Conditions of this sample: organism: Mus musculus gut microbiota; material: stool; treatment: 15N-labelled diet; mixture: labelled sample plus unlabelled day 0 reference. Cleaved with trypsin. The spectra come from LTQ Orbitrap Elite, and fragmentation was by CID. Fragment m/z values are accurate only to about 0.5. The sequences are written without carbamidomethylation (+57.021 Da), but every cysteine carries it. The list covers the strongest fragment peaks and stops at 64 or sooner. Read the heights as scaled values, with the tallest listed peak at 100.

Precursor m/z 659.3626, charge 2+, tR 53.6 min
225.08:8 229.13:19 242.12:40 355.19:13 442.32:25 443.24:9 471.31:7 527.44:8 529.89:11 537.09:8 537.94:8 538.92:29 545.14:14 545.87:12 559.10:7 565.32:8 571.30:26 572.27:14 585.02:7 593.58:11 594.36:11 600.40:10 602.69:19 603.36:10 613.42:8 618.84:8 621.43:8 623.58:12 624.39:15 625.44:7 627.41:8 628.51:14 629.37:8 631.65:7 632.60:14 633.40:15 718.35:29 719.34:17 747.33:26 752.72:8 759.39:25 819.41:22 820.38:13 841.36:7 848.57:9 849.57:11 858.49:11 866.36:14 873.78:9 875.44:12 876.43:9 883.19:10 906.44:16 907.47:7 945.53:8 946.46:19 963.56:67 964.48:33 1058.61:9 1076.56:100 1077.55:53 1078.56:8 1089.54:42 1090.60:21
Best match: IQIGSTFEGRPI (secure)
Precursor mass error: +1.4 ppm; Bond coverage: 8 of 11; Peptide ends: one end was not made by the enzyme; Residues the ladder does not order: I1-Q2, G9-R10, P11-I12
Annotation:
225.08 8 b2-NH3+
229.13 19 y2+
242.12 40 b2+
355.19 13 b3+
442.32 25 y4+
443.24 9 y4+ iso1
471.31 7 a5+
527.44 8 n/a
529.89 11 n/a
537.09 8 n/a
537.94 8 n/a
538.92 29 y10++
545.14 14 n/a
545.87 12 n/a
559.10 7 n/a
565.32 8 n/a
571.30 26 y5+
572.27 14 n/a
585.02 7 n/a
593.58 11 n/a
594.36 11 n/a
600.40 10 b6+
602.69 19 n/a
603.36 10 n/a
613.42 8 n/a
618.84 8 n/a
621.43 8 n/a
623.58 12 n/a
624.39 15 n/a
625.44 7 n/a
627.41 8 n/a
628.51 14 n/a
629.37 8 n/a
631.65 7 n/a
632.60 14 n/a
633.40 15 n/a
718.35 29 y6+
719.34 17 y6+ iso1
747.33 26 b7+
752.72 8 n/a
759.39 25 n/a
819.41 22 y7+
820.38 13 y7+ iso1
841.36 7 n/a
848.57 9 n/a
849.57 11 n/a
858.49 11 b8-H2O+
866.36 14 n/a
873.78 9 n/a
875.44 12 n/a
876.43 9 n/a
883.19 10 n/a
906.44 16 y8+
907.47 7 y8+ iso1
945.53 8 y9-H2O+
946.46 19 y9-NH3+
963.56 67 y9+
964.48 33 y9+ iso1
1058.61 9 n/a
1076.56 100 y10+
1077.55 53 y10+ iso1
1078.56 8 n/a
1089.54 42 b10+
1090.60 21 b10+ iso1